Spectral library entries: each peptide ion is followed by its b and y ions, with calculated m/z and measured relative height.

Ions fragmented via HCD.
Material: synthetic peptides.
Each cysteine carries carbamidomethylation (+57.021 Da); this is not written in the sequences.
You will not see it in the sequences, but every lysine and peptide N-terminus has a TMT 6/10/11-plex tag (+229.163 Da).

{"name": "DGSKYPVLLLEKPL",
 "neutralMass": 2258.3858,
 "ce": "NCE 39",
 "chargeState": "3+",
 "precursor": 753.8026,
 "peak_mz": [229.155,345.197,423.758,489.251,505.290,553.816,586.413,603.350,659.892,715.455,716.434,772.976,828.539,837.498,846.509,941.623,1009.572,1016.127,1054.707,1205.693,1250.828],
 "int": [13,15,25,5,66,26,24,100,84,20,53,14,24,10,11,16,15,5,12,4,9],
 "ann": ["y2","b1","b4++","b3","b5++","b6++","y3","b7++","b8++","y4","b9++","b10++","y5","b11++","b4","y6","b5","b12++","y7","b7","y9"]}

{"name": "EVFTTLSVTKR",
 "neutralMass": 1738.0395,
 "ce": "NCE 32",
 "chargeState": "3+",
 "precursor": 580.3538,
 "peak_mz": [175.119,266.692,359.213,366.750,410.266,458.281,466.808,517.332,567.856,605.350,633.424,641.390,690.924,706.397,732.493,782.971,807.445,819.525,920.529,932.609,1007.561,1033.657,1106.630,1134.704,1281.773],
 "int": [43,8,39,8,6,35,8,7,18,34,12,50,90,37,10,100,76,34,15,11,23,13,6,16,6],
 "ann": ["y1","y2++","b1","y4++","y5++","b2","y6++","y7++","y8++","b3","y3","y9++","y10++","b4","y4","b10++","b5","y5","b6","y6","b7","y7","b8","y8","y9"]}

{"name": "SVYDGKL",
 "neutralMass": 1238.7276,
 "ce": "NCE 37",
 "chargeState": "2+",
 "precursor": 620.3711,
 "peak_mz": [317.202,416.271,489.360,546.381,554.824,579.334,661.408,694.361,751.382,824.472,923.540],
 "int": [43,33,9,100,19,14,22,89,6,26,19],
 "ann": ["b1","b2","y2","y3","b6++","b3","y4","b4","b5","y5","y6"]}

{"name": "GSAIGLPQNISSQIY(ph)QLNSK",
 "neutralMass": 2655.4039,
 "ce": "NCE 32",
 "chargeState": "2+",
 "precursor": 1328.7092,
 "peak_mz": [287.192,374.224,376.276,445.261,463.308,558.345,577.351,615.366,690.435,728.450,818.493,825.503,953.562,964.988,1021.530,1061.523,1067.605,1174.607,1180.689,1267.721,1302.666,1354.753,1389.698,1476.730,1482.811,1589.814,1595.895,1703.857,1928.968],
 "int": [3,5,13,19,15,31,17,39,11,100,11,1,7,8,2,11,11,7,14,6,2,3,7,16,4,5,4,3,18],
 "ann": ["b1","b2","y1","b3","y2","b4","y3","b5","y4","b6","y5","b7","b8","y14++","y15++","y6","b9","y7","b10","b11","y8","b12","y9","y10","b13","y11","b14","y12","y14"]}

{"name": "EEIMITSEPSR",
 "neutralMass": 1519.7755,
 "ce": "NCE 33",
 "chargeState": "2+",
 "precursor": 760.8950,
 "peak_mz": [175.119,359.204,488.246,575.278,601.339,676.326,732.380,789.410,845.464,920.451,946.512,1033.535,1162.577,1346.671],
 "int": [27,100,44,6,28,13,46,10,24,15,9,17,27,4],
 "ann": ["y1","y3","y4","y5","b3","y6","b4","y7","b5","y8","b6","y9","y10","b10"]}

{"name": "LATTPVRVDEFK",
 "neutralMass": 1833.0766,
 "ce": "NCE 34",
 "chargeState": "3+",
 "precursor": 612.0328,
 "peak_mz": [343.254,376.276,414.291,484.808,515.339,523.344,591.856,609.856,616.387,652.387,656.377,710.904,729.911,746.422,767.414,812.508,866.482],
 "int": [38,54,31,31,31,54,100,15,92,77,23,15,8,62,54,15,38],
 "ann": ["b1","y1","b2","b7++","b3","y2","b9++","y8++","b4","y3","b10++","y10++","b11++","y11++","y4","b6","y5"]}